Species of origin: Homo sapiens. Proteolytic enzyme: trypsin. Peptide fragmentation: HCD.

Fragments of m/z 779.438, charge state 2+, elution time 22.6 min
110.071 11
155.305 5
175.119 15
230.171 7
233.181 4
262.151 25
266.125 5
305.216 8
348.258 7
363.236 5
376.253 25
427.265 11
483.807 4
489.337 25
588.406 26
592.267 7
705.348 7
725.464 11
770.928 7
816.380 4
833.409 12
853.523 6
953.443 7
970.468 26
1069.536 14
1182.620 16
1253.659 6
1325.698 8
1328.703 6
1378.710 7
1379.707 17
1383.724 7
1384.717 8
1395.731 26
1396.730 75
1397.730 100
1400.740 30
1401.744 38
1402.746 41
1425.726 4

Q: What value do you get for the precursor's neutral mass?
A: First m/z − 1.00728, then × 2: 1556.861 Da.

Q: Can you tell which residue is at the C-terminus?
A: Arginine, symbol R.

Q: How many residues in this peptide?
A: The peptide has 11 residues.

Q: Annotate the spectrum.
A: Imm-H = 110.07, y1 = 175.12, y2 = 262.15, tag ion = 305.22, a1 = 348.26, b1 = 376.25, b5^2 = 427.27, b6^2 = 483.81, b2 = 489.34, b3 = 588.41, y5 = 592.27, y6 = 705.35, b4 = 725.46, precursor-NH3^2 = 770.93, y7-NH3 = 816.38, y7 = 833.41, b5 = 853.52, y8-NH3 = 953.44, y8 = 970.47, y9 = 1069.54, y10 = 1182.62

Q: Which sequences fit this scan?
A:
  (+304.21)-ALVHQLSNESR	0.99

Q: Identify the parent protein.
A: Oxysterol-binding protein-related protein 3 (OSBPL3, Q9H4L5), residues 431 to 441.

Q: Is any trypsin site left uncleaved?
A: Zero.